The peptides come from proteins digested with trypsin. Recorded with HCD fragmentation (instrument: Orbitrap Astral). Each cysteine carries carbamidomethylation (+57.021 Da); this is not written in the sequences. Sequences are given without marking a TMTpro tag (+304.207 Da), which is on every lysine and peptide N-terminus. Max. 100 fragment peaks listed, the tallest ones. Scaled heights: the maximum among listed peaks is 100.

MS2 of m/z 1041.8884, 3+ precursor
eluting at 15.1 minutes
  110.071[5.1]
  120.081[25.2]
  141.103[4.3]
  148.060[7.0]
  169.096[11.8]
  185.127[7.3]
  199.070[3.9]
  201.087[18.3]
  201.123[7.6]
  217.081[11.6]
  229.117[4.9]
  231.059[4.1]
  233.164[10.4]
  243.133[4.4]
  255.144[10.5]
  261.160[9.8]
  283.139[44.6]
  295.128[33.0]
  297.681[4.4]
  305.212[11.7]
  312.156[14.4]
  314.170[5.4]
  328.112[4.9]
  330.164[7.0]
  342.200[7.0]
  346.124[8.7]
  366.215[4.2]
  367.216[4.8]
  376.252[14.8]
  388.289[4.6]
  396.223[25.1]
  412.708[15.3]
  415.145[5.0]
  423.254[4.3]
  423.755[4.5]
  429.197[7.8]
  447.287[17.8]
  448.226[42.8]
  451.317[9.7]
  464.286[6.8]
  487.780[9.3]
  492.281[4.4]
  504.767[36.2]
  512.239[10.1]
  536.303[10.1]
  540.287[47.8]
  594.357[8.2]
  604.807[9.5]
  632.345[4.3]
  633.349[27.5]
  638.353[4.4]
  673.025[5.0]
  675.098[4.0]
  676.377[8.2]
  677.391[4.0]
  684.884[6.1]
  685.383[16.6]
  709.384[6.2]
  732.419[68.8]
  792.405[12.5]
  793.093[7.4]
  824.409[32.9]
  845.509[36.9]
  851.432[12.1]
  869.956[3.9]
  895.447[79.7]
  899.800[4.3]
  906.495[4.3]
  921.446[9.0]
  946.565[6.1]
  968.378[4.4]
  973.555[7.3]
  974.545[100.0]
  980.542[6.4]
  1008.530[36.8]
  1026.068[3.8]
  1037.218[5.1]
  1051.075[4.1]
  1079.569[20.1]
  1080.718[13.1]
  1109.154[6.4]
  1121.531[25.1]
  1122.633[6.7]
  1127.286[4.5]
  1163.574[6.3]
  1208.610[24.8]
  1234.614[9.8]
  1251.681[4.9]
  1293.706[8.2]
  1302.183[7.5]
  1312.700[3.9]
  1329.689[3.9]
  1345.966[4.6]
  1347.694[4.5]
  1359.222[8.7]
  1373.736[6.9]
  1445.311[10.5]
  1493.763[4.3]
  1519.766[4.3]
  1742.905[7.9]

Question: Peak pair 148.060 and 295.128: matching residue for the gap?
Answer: Difference 147.068, in line with phenylalanine (F) (residue mass 147.068).

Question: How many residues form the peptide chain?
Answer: Number of residues: 23.

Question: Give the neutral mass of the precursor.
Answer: M = (m/z − 1.00728) × 3 = 3122.643 Da.

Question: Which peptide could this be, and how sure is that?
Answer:
- AAGEVLEPANLLAEEKDEDLLFE | 0.99

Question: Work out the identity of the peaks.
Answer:
- 148.06: y1
- 295.13: y2
- 1312.70: y8
- 376.25: b1
- 447.29: b2
- 633.35: b4
- 732.42: b5
- 845.51: b6
- 974.55: b7
- 1122.63: b16^2
- 1302.18: b19^2
- 283.14: internal PAN
- 314.17: internal LAE
- 342.20: internal EVL
- 396.22: internal PANL
- 792.41: internal KDED
- 120.08: Imm-F
- 305.21: tag ion

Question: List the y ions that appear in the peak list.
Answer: y1, y2 and y8.

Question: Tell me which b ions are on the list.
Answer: b1, b2, b4, b5, b6, b7, b16 and b19.